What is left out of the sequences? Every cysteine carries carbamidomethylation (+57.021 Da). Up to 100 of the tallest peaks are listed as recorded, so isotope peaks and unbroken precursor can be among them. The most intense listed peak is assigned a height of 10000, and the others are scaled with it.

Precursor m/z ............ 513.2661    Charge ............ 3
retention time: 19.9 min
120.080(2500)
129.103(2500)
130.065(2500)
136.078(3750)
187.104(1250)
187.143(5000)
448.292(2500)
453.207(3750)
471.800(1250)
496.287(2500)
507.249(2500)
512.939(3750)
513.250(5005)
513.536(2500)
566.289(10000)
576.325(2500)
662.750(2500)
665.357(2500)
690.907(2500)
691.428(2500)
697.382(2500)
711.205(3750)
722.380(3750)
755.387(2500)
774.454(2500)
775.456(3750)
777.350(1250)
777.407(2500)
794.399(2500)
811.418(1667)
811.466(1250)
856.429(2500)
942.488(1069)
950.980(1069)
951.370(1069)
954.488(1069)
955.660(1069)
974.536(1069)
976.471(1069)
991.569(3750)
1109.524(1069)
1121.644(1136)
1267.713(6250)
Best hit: VSQLTESAGVLYDR (prob. 0.90)
Mods: none
Chemical formula: C66H108N18O24
Precursor mass error: -1.2 ppm
Matched intensity: 20%
Neutral mass: 1536.776 Da
Order taken from the database: V1-S2, Q3-A8, Y12-R14
Peak assignments: 566.289 y4; 453.207 y3; 722.380 y6; 665.357 y5; 187.104 b2; 954.488 b10-H2O

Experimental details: Conditions of this sample: organism: Schwanniomyces etchellsii; strain: CECT 11406; material: yeast cells. Proteins were digested with trypsin. For these measurements the instrument was TripleTOF 6600+.